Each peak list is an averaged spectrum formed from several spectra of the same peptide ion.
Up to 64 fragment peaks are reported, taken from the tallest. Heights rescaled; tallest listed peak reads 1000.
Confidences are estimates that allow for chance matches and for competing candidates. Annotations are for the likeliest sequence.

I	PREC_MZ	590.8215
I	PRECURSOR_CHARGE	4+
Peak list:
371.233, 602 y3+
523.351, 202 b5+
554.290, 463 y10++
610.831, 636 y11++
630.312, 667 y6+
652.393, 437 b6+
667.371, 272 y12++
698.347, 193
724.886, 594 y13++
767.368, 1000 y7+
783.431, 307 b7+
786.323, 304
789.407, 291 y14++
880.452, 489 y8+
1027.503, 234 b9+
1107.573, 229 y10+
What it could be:
- LKPAIEMEDLINLLHGSDPVR: 0.99
Elemental formula: C104H174N28O32S; Calculated monoisotopic mass: 2359.2570 Da; Explained intensity: 93%; Backbone bonds with an ion: 11 of 20

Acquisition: The sample comes from Zea mays. Tandem mass spectra were obtained by CID.